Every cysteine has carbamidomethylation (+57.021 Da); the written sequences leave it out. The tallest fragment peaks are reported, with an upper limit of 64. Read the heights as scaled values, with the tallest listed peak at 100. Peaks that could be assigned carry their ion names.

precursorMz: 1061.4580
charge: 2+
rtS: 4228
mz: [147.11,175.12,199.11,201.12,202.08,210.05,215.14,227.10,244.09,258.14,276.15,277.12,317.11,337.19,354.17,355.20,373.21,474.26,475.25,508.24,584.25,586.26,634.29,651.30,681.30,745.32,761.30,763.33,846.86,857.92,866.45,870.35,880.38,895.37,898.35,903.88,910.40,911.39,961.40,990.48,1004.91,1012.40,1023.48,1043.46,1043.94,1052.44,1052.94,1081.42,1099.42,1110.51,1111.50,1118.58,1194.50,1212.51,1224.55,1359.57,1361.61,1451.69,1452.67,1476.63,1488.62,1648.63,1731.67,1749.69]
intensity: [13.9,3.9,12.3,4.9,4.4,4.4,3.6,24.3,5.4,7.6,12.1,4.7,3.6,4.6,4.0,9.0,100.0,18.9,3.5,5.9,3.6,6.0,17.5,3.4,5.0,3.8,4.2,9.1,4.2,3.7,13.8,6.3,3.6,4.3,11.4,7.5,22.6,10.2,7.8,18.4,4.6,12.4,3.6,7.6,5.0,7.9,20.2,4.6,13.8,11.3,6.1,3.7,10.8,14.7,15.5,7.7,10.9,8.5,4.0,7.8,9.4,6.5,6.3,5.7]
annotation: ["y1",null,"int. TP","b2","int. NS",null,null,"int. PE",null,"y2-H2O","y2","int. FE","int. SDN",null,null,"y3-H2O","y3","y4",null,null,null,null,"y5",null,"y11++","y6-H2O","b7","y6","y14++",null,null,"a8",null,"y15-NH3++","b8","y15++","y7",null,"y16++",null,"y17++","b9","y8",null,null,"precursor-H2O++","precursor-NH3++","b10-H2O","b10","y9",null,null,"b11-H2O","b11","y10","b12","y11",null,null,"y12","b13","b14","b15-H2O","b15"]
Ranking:
- LSDNSEDHNSIFECTPEK [0.99]
Calculated monoisotopic mass: 2120.8957 Da | Error: +2.7 ppm | Explained intensity: 79% | Bond coverage: 16 of 17 | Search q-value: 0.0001 | Observed mass: 2120.901 Da | Residues the ladder does not order: S5-E6

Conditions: Organisms in this study: Caenorhabditis elegans and Homo sapiens. Proteins were subjected to digestion with trypsin. How were the spectra acquired? On Q Exactive HF, using HCD.